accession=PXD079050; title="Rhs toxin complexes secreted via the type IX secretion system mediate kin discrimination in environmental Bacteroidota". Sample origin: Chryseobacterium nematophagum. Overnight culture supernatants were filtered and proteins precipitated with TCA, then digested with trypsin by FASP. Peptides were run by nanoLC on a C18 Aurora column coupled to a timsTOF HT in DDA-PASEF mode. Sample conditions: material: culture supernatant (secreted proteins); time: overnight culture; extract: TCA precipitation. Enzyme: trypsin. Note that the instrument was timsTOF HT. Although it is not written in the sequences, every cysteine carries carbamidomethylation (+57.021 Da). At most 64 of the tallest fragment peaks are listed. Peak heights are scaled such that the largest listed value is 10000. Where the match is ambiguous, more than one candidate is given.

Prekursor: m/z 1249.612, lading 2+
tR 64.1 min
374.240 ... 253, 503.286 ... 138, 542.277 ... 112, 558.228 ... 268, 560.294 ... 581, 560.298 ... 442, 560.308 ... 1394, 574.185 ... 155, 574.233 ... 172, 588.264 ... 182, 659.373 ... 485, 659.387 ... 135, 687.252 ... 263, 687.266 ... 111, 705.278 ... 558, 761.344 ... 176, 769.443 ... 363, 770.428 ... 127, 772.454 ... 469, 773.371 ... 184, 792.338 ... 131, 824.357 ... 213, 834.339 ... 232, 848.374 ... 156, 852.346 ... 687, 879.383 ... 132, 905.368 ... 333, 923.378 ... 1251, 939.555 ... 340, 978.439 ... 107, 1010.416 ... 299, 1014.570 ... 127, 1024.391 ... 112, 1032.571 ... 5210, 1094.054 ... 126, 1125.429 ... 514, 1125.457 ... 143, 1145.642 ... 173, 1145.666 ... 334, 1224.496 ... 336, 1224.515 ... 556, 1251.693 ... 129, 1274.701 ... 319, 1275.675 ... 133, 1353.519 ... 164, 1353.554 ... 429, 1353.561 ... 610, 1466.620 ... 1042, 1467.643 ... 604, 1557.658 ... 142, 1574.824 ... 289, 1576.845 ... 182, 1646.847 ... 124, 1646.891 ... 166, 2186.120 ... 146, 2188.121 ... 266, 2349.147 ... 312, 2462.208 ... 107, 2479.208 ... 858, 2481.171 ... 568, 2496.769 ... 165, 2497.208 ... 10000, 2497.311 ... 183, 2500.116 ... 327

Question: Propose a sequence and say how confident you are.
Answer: MDELSEFASDVEIPYLVGENIK
Conf.: 0.99
Other contenders: none found

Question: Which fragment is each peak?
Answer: y3 374.240, y4 503.286, b5-H2O 558.228, y5 560.308, y6 659.373, b6-H2O 687.266, b6 705.278, y7 772.454, b7-H2O 834.339, b7 852.346, b8-H2O 905.368, b8 923.378, b9 1010.416, y9-H2O 1014.570, y9 1032.571, b10 1125.429, y10 1145.666, b11 1224.515, y11 1274.701, b12 1353.554, b13 1466.620, y15 1646.847, y21-H2O 2349.147